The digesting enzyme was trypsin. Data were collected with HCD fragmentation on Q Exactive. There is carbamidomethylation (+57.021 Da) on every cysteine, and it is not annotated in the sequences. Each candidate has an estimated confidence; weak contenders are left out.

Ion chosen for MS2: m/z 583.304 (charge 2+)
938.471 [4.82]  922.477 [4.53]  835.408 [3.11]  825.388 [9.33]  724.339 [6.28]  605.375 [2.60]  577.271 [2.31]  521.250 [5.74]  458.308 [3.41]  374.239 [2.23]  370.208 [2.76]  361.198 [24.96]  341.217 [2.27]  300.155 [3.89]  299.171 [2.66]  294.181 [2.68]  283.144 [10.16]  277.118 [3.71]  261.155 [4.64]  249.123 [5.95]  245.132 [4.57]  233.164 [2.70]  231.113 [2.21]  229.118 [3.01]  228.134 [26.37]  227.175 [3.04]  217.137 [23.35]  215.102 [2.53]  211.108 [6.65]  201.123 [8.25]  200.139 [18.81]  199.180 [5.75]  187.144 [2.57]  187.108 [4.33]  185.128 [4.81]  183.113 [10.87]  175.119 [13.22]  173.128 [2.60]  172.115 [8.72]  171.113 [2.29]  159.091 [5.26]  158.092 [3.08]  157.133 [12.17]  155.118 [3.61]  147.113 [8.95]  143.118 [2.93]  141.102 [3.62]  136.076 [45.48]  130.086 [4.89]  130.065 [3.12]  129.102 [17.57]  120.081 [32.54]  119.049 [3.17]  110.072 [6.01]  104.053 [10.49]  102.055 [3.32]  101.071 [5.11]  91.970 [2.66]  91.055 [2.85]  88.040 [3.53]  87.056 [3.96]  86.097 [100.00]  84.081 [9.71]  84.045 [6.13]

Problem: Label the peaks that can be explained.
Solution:
175.119: y(1) +R
361.198: y(2) +W
577.271: y(4) +TD
724.339: y(5) +F
825.388: y(6) +T
938.471: y(7) +L
228.134: b(2) +IN
341.217: b(3) +L
158.092: y(1)-NH3
211.108: b(2)-NH3
200.139: a(2)
231.113: int(TF-H2O)
249.123: int(TF)
86.097: imm. L/I
87.056: imm. N
88.040: imm. D
120.081: imm. F
159.091: imm. W

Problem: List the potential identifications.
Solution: INLTFTDWR, almost certain

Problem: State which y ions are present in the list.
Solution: y1, y2, y4, y5, y6 and y7.

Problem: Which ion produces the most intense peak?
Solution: At m/z 86.097: imm. L/I, corresponding to the immonium ion of leucine or isoleucine.

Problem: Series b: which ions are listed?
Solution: b2 and b3.

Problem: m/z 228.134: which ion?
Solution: mz=228.134; ion=b(2); description=the first 2 residues (IN), charge 1+